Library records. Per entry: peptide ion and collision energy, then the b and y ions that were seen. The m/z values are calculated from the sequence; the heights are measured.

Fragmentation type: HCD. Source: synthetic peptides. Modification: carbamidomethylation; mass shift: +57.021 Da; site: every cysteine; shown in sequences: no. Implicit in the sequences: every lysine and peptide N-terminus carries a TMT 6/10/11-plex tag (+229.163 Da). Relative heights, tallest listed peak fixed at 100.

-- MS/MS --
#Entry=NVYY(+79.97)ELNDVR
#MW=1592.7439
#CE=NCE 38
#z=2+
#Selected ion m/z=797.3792
175.12 32 (y1)
274.19 100 (y2)
344.21 28 (b1)
389.21 4 (y3)
443.28 22 (b2)
503.26 4 (y4)
606.34 20 (b3)
616.34 7 (y5)
745.38 3 (y6)
849.37 8 (b4)
978.42 14 (b5)
988.41 2 (y7)
1091.50 5 (b6)
1151.48 5 (y8)
1205.54 3 (b7)
1250.55 4 (y9)
1320.57 9 (b8)
1419.64 3 (b9)

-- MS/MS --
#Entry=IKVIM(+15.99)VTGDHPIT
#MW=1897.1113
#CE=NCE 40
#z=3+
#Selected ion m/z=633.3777
233.15 18 (y2)
330.20 44 (y3)
343.25 15 (b1)
350.76 26 (b2 2+)
400.29 51 (b3 2+)
456.84 79 (b4 2+)
467.26 3 (y4)
530.35 49 (b5 2+)
579.89 23 (b6 2+)
630.41 15 (b7 2+)
639.31 5 (y6)
658.92 10 (b8 2+)
700.51 18 (b2)
716.44 100 (b9 2+)
784.97 5 (b10 2+)
799.58 18 (b3)
912.66 15 (b4)
1059.70 3 (b5)
1431.86 5 (b9)

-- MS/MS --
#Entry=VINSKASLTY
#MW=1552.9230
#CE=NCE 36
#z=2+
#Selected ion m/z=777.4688
182.08 6 (y1)
283.13 8 (y2)
329.24 78 (b1)
442.32 38 (b2)
500.83 30 (b5 2+)
536.35 41 (b6 2+)
556.37 26 (b3)
579.87 100 (b7 2+)
636.41 61 (b8 2+)
643.40 16 (b4)
686.93 53 (b9 2+)
911.54 13 (y6)
998.57 21 (y7)
1112.61 37 (y8)
1225.70 52 (y9)

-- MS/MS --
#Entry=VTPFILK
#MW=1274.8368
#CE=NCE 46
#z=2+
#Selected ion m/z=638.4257
329.24 100 (b1)
376.28 80 (y1)
430.29 55 (b2)
489.36 54 (y2)
527.34 2 (b3)
602.44 21 (y3)
674.41 26 (b4)
749.51 11 (y4)
787.49 9 (b5)
846.57 21 (y5)
900.58 2 (b6)
947.61 5 (y6)

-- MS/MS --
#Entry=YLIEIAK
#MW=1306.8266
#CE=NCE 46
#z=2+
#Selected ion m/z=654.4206
345.22 2 (y4 2+)
376.28 28 (y1)
393.23 100 (b1)
447.31 30 (y2)
506.32 65 (b2)
560.40 16 (y3)
619.40 27 (b3)
689.44 11 (y4)
748.44 37 (b4)
802.52 6 (y5)
861.53 4 (b5)
915.61 3 (y6)
932.57 1 (b6)

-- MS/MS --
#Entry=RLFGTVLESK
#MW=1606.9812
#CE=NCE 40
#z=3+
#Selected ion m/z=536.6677
193.64 15 (b1 2+)
232.16 5 (y2 2+)
250.18 3 (b2 2+)
323.72 3 (b3 2+)
352.23 8 (b4 2+)
376.28 38 (y1)
386.27 9 (b1)
402.75 45 (b5 2+)
452.28 37 (b6 2+)
463.31 100 (y2)
499.36 2 (b2)
508.83 19 (b7 2+)
573.35 16 (b8 2+)
592.35 85 (y3)
616.86 3 (b9 2+)
646.42 2 (b3)
703.45 5 (b4)
705.43 47 (y4)
804.50 25 (y5)
903.56 15 (b6)
905.55 2 (y6)
962.57 2 (y7)
1016.65 5 (b7)
1109.64 1 (y8)
1145.69 5 (b8)
1222.72 1 (y9)
1232.72 1 (b9)

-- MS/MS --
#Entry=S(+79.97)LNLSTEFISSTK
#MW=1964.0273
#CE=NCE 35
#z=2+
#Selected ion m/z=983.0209
376.28 83 (y1)
397.17 41 (b1)
477.32 44 (y2)
510.25 3 (b2)
564.36 50 (y3)
624.30 24 (b3)
651.39 100 (y4)
737.38 16 (b4)
764.47 33 (y5)
824.41 2 (b5)
911.54 38 (y6)
1040.58 15 (y7)
1054.50 3 (b7)
1141.63 17 (y8)
1201.57 4 (b8)
1228.66 25 (y9)
1341.75 9 (y10)
1455.79 8 (y11)
1568.87 4 (y12)

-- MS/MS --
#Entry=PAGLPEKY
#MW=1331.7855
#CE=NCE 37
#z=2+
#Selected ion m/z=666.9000
383.22 1 (y4 2+)
398.26 14 (b2)
455.28 35 (b3)
539.34 17 (y2)
568.37 47 (b4)
576.36 8 (b7 2+)
668.38 3 (y3)
765.43 100 (y4)
794.46 10 (b6)
878.52 10 (y5)
935.54 18 (y6)
1006.58 9 (y7)

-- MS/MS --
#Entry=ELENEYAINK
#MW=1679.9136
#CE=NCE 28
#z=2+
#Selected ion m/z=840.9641
359.21 72 (b1)
376.28 60 (y1)
472.30 25 (b2)
490.32 100 (y2)
601.34 76 (b3)
603.40 34 (y3)
674.44 44 (y4)
715.38 22 (b4)
837.50 57 (y5)
844.42 76 (b5)
1007.49 49 (b6)
1078.53 57 (b7)
1080.59 63 (y7)
1191.61 27 (b8)
1209.63 45 (y8)
1305.65 37 (b9)
1322.72 31 (y9)

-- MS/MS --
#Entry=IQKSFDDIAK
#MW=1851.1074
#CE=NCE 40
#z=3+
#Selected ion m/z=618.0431
343.25 35 (b1)
376.28 43 (y1)
414.79 12 (b3 2+)
447.31 46 (y2)
458.31 11 (b4 2+)
471.31 23 (b2)
531.84 6 (b5 2+)
560.40 51 (y3)
589.35 41 (b6 2+)
646.87 100 (b7 2+)
675.42 36 (y4)
691.41 7 (y8 2+)
703.41 10 (b8 2+)
738.93 8 (b9 2+)
755.44 15 (y9 2+)
790.45 14 (y5)
828.57 2 (b3)
915.60 1 (b4)
937.52 9 (y6)
1024.55 17 (y7)
1062.67 1 (b5)
1177.70 4 (b6)
1292.73 11 (b7)
1381.81 1 (y8)
1405.81 2 (b8)
1476.85 1 (b9)